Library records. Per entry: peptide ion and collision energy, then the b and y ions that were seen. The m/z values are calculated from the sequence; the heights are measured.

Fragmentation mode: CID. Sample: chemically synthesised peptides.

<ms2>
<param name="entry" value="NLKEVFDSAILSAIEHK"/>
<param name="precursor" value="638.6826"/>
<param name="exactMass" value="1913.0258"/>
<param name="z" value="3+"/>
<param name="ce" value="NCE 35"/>
<moz>207.111 228.134 243.140 284.172 299.171 342.687 356.229 366.208 399.229 413.214 423.721 455.771 467.237 485.272 491.290 502.756 526.298 534.806 559.298 584.340 592.320 597.336 615.840 659.356 665.854 684.367 715.388 731.409 751.417 779.909 797.452 815.938 843.957 846.436 884.467 900.499 910.536 933.468 981.573 1004.505 1068.605 1117.589 1183.632 1230.673 1388.742 1558.811</moz>
<i>1 9 8 10 5 13 3 4 10 11 4 18 25 16 19 19 33 21 25 32 18 48 38 13 10 100 25 17 9 44 84 17 70 13 33 13 19 15 8 56 2 18 1 1 1 1</i>
<ion>"y3^2" "b2" "b4^2" "y2" "y5^2" "y6^2" "b3" "b6^2" "y7^2" "y3" "b7^2" "y8^2" "b8^2" "b4" "y9^2" "b9^2" "y4" "y10^2" "b10^2" "b5" "y11^2" "y5" "b11^2" "b12^2" "y12^2" "y6" "y13^2" "b6" "b14^2" "y14^2" "y7" "b15^2" "y15^2" "b7" "b16^2" "y16^2" "y8" "b8" "y9" "b9" "y10" "b10" "y11" "b11" "b13" "y14"</ion>
</ms2>

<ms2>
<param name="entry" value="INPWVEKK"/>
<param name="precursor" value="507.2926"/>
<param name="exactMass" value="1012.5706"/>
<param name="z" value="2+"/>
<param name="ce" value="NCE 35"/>
<moz>147.113 228.134 275.208 325.187 393.729 404.250 434.240 450.751 511.266 610.335 689.398 739.377 786.451 867.472 900.494</moz>
<i>1 21 8 1 25 1 1 14 1 1 2 9 100 1 2</i>
<ion>"y1" "b2" "y2" "b3" "y6^2" "y3" "b7^2" "y7^2" "b4" "b5" "y5" "b6" "y6" "b7" "y7"</ion>
</ms2>

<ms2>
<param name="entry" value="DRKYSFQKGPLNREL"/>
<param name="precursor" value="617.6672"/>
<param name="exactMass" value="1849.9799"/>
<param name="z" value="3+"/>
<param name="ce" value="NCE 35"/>
<moz>209.126 261.145 266.148 272.135 282.150 371.216 399.727 400.230 417.246 463.775 527.277 527.804 531.289 555.788 563.294 601.338 604.315 644.373 644.854 650.326 660.857 717.878 726.386 741.425 790.433 795.929 797.394 798.447 860.450 868.484 925.453 926.542 1053.548 1054.600 1110.569 1201.669 1288.701 1320.706 1451.764</moz>
<i>1 1 1 2 1 6 4 4 3 18 34 40 15 17 5 11 3 6 6 3 2 2 4 44 7 4 9 100 6 1 23 27 5 4 1 1 1 1 1</i>
<ion>"y3^2" "y2" "y4^2" "b2" "b4^2" "y6^2" "y7^2" "b3" "y3" "y8^2" "b8^2" "y9^2" "y4" "b9^2" "b4" "y10^2" "b10^2" "y5" "y11^2" "b5" "b11^2" "b12^2" "y12^2" "y6" "y13^2" "b13^2" "b6" "y7" "b14^2" "y14^2" "b7" "y8" "b8" "y9" "b9" "y10" "y11" "b11" "y12"</ion>
</ms2>

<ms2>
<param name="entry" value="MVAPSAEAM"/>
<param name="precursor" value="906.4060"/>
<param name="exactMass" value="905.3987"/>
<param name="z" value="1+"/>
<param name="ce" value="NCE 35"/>
<moz>302.153 350.138 399.206 421.175 486.238 508.207 557.275 605.260 676.297 686.318 757.355 775.365</moz>
<i>1 1 1 1 1 1 9 100 47 29 42 1</i>
<ion>"b3" "y3" "b4" "y4" "b5" "y5" "b6" "y6" "y7" "b7" "b8" "y8"</ion>
</ms2>